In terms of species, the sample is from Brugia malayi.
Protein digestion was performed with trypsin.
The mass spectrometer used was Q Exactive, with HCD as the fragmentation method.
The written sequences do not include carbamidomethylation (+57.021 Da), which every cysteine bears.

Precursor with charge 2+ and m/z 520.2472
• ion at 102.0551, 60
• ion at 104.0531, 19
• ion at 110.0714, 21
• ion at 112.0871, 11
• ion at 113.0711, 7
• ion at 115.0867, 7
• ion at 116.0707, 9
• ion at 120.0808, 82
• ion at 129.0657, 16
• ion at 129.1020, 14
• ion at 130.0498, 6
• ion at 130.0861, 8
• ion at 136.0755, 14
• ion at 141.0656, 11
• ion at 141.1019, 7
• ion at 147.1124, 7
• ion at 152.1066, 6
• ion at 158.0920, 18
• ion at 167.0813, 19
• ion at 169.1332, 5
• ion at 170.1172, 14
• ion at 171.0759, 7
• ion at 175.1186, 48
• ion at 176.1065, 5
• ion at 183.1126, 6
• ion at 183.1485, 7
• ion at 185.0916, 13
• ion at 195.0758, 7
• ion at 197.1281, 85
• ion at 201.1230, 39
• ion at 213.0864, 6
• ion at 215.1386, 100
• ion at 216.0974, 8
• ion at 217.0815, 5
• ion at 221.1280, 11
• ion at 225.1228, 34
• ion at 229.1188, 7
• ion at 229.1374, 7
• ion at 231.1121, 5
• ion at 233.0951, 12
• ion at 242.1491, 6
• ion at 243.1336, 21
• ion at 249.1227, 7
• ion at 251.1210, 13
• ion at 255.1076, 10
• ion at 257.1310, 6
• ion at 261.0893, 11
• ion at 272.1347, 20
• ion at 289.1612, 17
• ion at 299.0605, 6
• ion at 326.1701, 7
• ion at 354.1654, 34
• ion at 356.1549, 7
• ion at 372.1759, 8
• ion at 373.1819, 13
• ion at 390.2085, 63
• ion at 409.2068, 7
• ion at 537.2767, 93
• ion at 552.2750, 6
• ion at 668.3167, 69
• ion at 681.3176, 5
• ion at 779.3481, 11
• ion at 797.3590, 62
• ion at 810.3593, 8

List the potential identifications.
ELEMFTNR, 99%

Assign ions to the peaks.
a2 = 215.1386, y4 = 537.2767, imm(F) = 120.0808, y5 = 668.3167, y3 = 390.2085, y6 = 797.3590, a1 = 102.0551, y1 = 175.1186, b2-H2O = 225.1228, b3-H2O = 354.1654, b2 = 243.1336, y2-NH3 = 272.1347, imm(M) = 104.0531, y1-NH3 = 158.0920, y2 = 289.1612, y3-NH3 = 373.1819, internal EM-CO = 233.0951, imm(R-NH3) = 112.0871, y6-H2O = 779.3481, internal EM = 261.0893, internal FT-CO = 221.1280, b3 = 372.1759, internal TN = 216.0974, internal FT = 249.1227, internal FT-H2O = 231.1121

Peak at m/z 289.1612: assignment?
m/z 289.1612 is identified as y2, representing the last 2 residues (NR), charge 1+.